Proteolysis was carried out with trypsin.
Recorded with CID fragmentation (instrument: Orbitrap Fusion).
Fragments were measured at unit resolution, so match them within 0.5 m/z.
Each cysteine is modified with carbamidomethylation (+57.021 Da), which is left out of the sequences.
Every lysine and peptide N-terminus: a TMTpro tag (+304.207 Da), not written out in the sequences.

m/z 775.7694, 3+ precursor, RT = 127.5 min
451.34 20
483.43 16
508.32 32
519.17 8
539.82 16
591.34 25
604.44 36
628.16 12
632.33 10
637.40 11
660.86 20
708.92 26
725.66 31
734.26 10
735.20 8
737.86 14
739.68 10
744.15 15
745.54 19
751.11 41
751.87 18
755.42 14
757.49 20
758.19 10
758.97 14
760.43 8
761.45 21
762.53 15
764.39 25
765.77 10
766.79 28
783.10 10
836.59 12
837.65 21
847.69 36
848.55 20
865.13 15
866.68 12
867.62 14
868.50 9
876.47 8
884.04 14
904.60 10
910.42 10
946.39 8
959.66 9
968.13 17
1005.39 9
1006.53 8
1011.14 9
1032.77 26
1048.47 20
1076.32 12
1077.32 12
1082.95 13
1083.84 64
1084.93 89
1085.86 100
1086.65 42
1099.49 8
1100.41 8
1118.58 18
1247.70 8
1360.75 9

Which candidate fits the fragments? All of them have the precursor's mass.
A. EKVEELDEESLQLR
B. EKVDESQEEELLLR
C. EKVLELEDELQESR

C, EKVLELEDELQESR. Per candidate, the matched b and y ions number 6 for A, 6 for B and 20 for C.

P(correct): 99%
Fragment matches:
- b9^2, 847.69
- b5^2, 604.44
- b7^2, 725.66
- b12^2, 1032.77
- y6, 761.45
- b6^2, 660.86
- y9, 1118.58
- b11^2, 968.13
- b4^2, 539.82
- b3^2, 483.43
- b13^2, 1076.32
- b2, 866.68
- y5, 632.33
- b8^2, 783.10
- y8, 1005.39
- y11, 1360.75
- y7, 876.47
- y10, 1247.70
- y13^2, 946.39
- y4, 519.17